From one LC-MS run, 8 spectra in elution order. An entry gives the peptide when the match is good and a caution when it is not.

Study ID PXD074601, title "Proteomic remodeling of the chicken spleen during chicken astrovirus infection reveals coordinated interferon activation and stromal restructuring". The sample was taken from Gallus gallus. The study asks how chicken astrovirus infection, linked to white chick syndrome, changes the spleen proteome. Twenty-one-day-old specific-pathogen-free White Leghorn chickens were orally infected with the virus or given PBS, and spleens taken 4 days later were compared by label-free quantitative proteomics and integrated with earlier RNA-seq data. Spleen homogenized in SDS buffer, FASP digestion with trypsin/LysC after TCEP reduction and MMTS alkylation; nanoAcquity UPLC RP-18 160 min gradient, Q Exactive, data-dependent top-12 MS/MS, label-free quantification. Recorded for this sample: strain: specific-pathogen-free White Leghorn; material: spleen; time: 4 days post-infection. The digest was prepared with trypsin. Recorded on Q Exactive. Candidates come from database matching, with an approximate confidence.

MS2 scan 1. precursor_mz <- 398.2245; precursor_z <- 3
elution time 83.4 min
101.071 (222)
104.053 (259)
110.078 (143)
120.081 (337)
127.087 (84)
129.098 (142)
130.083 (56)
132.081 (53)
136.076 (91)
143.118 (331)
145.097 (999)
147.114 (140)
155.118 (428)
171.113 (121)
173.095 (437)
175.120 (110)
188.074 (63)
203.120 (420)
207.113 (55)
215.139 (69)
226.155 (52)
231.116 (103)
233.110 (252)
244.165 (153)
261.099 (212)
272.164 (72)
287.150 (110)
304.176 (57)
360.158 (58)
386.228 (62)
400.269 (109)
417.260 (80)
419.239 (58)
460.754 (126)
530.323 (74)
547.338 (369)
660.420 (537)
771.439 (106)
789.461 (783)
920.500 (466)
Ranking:
1) TAVMELFRPK isolated at M+1 (secure)
Chemical formula: C54H90N14O14S | Calculated mass: 1190.6482 Da | Share of listed intensity explained: 74% | Backbone bonds with an ion: 8 of 9 | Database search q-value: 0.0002 | Organism: Gallus gallus | Order taken from the database: T1-A2
Interpreted peaks:
Imm-M	104.053
Imm-F	120.081
int. AV-CO	143.118
a2	145.097
y1	147.114
int. AV	171.113
b2	173.095
int. VM-CO	203.120
y2-H2O	226.155
int. VM	231.116
y2	244.165
b3	272.164
int. FR	304.176
int. VME	360.158
y6-H2O(2+)	386.228
y3	400.269
int. LFR	417.260
y7(2+)	460.754
y4	547.338
y5	660.420
y6-H2O	771.439
y6	789.461
y7	920.500

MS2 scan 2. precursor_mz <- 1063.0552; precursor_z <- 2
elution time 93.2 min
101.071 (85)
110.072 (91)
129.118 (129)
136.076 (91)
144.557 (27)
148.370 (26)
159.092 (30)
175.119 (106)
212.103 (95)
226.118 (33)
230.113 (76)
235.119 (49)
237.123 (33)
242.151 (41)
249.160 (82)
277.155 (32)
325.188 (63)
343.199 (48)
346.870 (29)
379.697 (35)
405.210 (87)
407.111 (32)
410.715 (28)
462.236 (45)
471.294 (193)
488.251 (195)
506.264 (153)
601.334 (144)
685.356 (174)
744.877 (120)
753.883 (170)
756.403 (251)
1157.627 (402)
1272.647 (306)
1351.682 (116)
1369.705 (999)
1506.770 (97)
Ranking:
1) YIQTIHPN(+0.98)GGTNINEALLR (probable)
Chemical formula: C93H149N27O30 | Calculated mass: 2124.0964 Da | Share of listed intensity explained: 86% | Backbone bonds with an ion: 8 of 18 | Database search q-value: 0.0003 | Organism: Gallus gallus | Order taken from the database: Y1-I2, G9-L18
Interpreted peaks:
Imm-Q	101.071
Imm-H	110.072
Imm-Y	136.076
y1	175.119
int. QT-H2O	212.103
int. QT	230.113
int. HP	235.119
int. IQ	242.151
a2	249.160
b2	277.155
int. IQT-H2O	325.188
int. IQT	343.199
b3	405.210
b4-H2O	488.251
b4	506.264
b5-H2O	601.334
y13(2+)	685.356
y14-H2O(2+)	744.877
y14(2+)	753.883
b6	756.403
y11	1157.627
y12	1272.647
y13-H2O	1351.682
y13	1369.705
y14	1506.770

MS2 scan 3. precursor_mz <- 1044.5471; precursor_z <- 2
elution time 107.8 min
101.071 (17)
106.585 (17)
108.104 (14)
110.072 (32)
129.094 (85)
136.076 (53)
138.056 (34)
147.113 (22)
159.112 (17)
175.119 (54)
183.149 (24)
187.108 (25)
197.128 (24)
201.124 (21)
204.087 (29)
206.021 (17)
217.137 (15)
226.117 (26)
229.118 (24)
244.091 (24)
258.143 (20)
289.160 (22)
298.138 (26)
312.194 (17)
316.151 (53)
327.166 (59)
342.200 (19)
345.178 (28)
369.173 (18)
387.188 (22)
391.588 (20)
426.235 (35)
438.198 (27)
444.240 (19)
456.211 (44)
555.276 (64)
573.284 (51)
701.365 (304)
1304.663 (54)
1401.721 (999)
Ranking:
1) TGVSVEIPPTDSSSETVILR isolated at M+1 (probable)
Chemical formula: C89H151N23O34 | Calculated mass: 2086.0794 Da | Share of listed intensity explained: 76% | Backbone bonds with an ion: 7 of 19 | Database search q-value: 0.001 | Organism: Gallus gallus | Order taken from the database: T1-V3, P9-L19
Interpreted peaks:
int. VS-CO	159.112
y1	175.119
int. VS	187.108
int. TV	201.124
int. VE	229.118
b3	258.143
int. SVE-H2O	298.138
int. SVE	316.151
b4-H2O	327.166
int. VEI	342.200
b4	345.178
b5-H2O	426.235
b5	444.240
b6-H2O	555.276
b6	573.284
y13(2+)	701.365
y12	1304.663
y13	1401.721

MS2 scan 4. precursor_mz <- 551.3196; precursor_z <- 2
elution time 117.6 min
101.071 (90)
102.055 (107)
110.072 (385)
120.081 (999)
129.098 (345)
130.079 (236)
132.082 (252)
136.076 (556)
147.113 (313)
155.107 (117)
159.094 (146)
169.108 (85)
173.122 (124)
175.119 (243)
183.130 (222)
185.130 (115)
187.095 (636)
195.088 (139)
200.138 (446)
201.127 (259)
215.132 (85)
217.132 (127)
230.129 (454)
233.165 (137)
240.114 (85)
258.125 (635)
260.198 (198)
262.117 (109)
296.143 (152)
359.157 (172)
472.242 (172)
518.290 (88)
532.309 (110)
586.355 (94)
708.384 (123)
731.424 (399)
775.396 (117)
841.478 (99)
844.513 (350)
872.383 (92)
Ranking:
1) AWIGSVDILK (favoured)
Interpreted peaks:
y1	147.113
Imm-W	159.094
a2	230.129
b2-H2O	240.114
b2	258.125
y2	260.198
int. GSVD	359.157
y7	731.424
y8	844.513

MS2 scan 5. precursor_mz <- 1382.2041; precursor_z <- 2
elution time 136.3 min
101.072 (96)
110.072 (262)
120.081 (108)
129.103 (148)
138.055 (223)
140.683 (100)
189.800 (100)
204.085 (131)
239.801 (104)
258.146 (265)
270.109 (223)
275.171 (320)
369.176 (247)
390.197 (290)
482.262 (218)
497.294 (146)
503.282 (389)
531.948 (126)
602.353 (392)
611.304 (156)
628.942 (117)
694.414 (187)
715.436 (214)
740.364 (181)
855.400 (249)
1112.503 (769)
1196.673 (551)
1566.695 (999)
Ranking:
1) IVFHGEGDQEPDLEPGDVIIVLDQK isolated at M+1 (probable)
Chemical formula: C123H192N30O42 | Calculated mass: 2761.3810 Da | Share of listed intensity explained: 83% | Backbone bonds with an ion: 10 of 24 | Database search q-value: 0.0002 | Organism: Gallus gallus | Order taken from the database: I1-H4, G5-G7, Q9-E10, P11-E14, P15-I19, Q24-K25
Interpreted peaks:
Imm-Q	101.072
Imm-H	110.072
Imm-F	120.081
y1-H2O	129.103
y2-NH3	258.146
int. PGD	270.109
y2	275.171
int. PGDV	369.176
y3	390.197
int. PGDVI	482.262
b4	497.294
y4	503.282
y5	602.353
y6	715.436
b7	740.364
b8	855.400
b10	1112.503
y11	1196.673
b14	1566.695

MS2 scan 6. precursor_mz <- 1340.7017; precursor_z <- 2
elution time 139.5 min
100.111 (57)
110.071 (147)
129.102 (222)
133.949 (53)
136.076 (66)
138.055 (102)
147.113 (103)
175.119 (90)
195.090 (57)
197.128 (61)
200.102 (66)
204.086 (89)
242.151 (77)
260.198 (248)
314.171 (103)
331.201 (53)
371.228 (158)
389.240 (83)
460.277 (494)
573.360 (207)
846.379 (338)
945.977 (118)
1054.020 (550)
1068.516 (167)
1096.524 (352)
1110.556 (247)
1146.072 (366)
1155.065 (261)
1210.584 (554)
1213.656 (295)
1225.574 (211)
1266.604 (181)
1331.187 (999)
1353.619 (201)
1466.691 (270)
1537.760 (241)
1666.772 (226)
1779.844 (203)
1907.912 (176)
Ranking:
1) KLEGESSDLHEQIAELQAQIAELK isolated at M+1 (secure)
Chemical formula: C115H191N31O42 | Calculated mass: 2678.3763 Da | Share of listed intensity explained: 87% | Backbone bonds with an ion: 15 of 23 | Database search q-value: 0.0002 | Organism: Gallus gallus | Order taken from the database: K1-E3, G4-D8, L9-H10, A18-Q19
Interpreted peaks:
Imm-H	110.071
y1-H2O	129.102
y1	147.113
int. QA	200.102
int. QI	242.151
y2	260.198
int. IAE	314.171
b3	371.228
y3	389.240
y4	460.277
y5	573.360
b8	846.379
b19(2+)	1054.020
b10	1096.524
b20(2+)	1110.556
b21(2+)	1146.072
y21(2+)	1155.065
b22(2+)	1210.584
y11	1213.656
b11	1225.574
prec-H2O(2+)	1331.187
b12	1353.619
b13	1466.691
b14	1537.760
b15	1666.772
b16	1779.844
b17	1907.912

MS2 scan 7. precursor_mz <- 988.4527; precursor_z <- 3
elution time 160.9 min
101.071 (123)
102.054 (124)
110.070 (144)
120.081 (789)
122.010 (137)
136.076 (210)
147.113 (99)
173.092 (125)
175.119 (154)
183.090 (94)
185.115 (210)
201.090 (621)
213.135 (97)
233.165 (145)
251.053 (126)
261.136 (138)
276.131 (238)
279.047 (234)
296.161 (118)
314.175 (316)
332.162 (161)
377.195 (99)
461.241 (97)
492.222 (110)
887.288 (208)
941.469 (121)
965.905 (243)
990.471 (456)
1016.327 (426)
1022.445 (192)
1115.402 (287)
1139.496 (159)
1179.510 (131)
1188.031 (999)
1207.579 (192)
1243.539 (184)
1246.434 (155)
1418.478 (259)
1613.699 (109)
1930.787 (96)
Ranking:
1) EALFQPSFLGMESC(+45.99)GIHETTFNSIMK (uncertain)
2) EAIFQPSFLGMESC(+45.99)GIHETTFNSIMK (uncertain)
Interpreted peaks (best match):
Imm-Q	101.071
a1	102.054
Imm-H	110.070
Imm-F	120.081
y1	147.113
a2	173.092
b2	201.090
int. FQ	276.131
b3-H2O	296.161
b3	314.175
int. SIM	332.162
b4	461.241
y8	941.469
y17(2+)	965.905
y18(2+)	1022.445
y20(2+)	1139.496
y21-NH3(2+)	1179.510
y21(2+)	1188.031
y10	1207.579
b22(2+)	1243.539
y14	1613.699
y17	1930.787

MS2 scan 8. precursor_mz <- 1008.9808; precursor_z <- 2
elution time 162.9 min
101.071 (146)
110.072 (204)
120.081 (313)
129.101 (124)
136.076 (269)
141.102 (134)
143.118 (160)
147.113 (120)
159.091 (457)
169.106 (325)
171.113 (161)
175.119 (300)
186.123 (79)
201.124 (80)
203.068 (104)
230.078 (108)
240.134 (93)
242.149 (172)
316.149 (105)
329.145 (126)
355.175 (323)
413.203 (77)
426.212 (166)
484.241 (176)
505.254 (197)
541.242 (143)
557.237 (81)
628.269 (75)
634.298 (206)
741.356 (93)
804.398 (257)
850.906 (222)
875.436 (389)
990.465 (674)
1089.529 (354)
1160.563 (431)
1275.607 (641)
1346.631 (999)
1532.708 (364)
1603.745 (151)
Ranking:
1) SDLPAWADAVDAGIEAMQR isolated at M+1 (secure)
Chemical formula: C86H134N24O30S | Calculated mass: 2014.9418 Da | Share of listed intensity explained: 78% | Backbone bonds with an ion: 14 of 18 | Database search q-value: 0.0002 | Organism: Gallus gallus | Order taken from the database: S1-D2, G13-I14, A16-Q18
Interpreted peaks:
Imm-Q	101.071
int. AV-CO	143.118
Imm-W	159.091
int. AV	171.113
y1	175.119
b2	203.068
int. AGI	242.149
b3	316.149
int. PAW	355.175
b4	413.203
int. PAWA	426.212
b5	484.241
y4	505.254
int. PAWAD	541.242
y5	634.298
b7	741.356
y7	804.398
y16(2+)	850.906
y8	875.436
y9	990.465
y10	1089.529
y11	1160.563
y12	1275.607
y13	1346.631
y14	1532.708
y15	1603.745